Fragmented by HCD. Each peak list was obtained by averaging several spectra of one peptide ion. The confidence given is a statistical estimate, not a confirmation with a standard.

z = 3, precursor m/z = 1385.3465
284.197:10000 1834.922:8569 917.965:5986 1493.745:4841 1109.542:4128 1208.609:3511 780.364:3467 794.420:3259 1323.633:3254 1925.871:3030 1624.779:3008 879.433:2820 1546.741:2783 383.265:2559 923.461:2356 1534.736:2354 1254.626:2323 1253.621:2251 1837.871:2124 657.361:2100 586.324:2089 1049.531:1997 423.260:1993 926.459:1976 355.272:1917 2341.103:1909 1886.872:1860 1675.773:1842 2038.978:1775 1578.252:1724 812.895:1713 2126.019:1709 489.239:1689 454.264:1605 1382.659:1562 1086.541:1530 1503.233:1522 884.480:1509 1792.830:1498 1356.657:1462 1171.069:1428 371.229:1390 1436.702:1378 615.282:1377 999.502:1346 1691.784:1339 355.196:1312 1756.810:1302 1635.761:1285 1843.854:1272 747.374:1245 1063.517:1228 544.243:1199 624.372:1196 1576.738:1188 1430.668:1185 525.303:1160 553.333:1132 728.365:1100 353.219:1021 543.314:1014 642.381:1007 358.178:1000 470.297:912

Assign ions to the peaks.
ion	m/z
y_3	423.260
y_4	586.324
y_5	657.361
y_6	794.420
y_7	923.461
y_8	1109.542
y_9	1208.609
y_10	1323.633
y_11	1436.702
y_12	1493.745
y_12^2	747.374
y_13	1624.779
y_13^2	812.895
y_15	1834.922
y_15^2	917.965
y_18	2126.019
y_18^2	1063.517
y_21	2341.103
y_21^2	1171.069
y_28^2	1534.736
y_29^2	1578.252
y_30^2	1635.761
y_32^2	1756.810
b_3	284.197
b_4	383.265
b_5	470.297
b_7	642.381
b_9	884.480
b_10	999.502
b_11	1086.541
y_23-17^2	1254.626
b_6-18	553.333
b_7-18	624.372
a_4	355.272
PLM(ox) internal	358.178
PLM(ox)GE internal	544.243
PLM(ox)GEA internal	615.282

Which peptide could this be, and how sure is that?
LAVVSTANQDSPLM(ox)GEAISGASGFPIMGLDVWEHAYYLK
Match probability: 99%

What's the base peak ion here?
Ion: b_3. m/z: 284.197. Corresponds to the first 3 residues (LAV), charge 1+.